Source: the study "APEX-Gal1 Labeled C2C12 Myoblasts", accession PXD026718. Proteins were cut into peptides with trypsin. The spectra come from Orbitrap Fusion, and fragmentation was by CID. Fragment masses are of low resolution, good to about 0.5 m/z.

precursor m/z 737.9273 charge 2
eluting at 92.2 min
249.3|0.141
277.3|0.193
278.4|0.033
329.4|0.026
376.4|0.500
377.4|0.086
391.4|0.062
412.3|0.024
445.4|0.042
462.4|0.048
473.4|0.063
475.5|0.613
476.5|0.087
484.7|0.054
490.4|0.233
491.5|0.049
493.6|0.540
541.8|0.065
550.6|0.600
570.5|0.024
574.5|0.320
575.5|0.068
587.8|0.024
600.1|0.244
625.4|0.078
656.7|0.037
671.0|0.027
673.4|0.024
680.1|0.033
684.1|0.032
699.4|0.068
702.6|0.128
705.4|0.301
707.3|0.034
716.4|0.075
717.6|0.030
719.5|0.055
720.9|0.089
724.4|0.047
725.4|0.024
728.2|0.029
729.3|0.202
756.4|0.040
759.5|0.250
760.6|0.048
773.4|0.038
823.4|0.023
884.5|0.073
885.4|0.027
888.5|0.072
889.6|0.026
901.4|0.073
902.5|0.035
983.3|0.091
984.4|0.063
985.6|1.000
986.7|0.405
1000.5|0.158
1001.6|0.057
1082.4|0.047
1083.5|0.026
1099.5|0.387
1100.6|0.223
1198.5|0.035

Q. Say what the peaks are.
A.
a_2	249.3
b_2	277.3
y_1 or b_3	376.4
a_4	462.4
b_4-NH3	473.4
y_2	475.5
y_2 M+1	476.5
b_4	490.4
b_4 M+1	491.5
y_7^2	493.6
y_8^2	550.6
y_3	574.5
y_3 M+1	575.5
y_9^2	600.1
b_6-NH3	699.4
y_4	702.6
b_6	716.4
b_6 M+1	717.6
parent-H2O^2	729.3
b_7-NH3	756.4
y_5	759.5
y_5 M+1	760.6
b_7	773.4
b_8-NH3	884.5
b_8-NH3 M+1	885.4
y_6	888.5
y_6 M+1	889.6
b_8	901.4
b_8 M+1	902.5
y_7	985.6
y_7 M+1	986.7
b_9	1000.5
b_9 M+1	1001.6
y_8 or b_10	1099.5

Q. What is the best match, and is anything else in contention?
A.
* YLVNPEGQVVK(+229.16): 0.99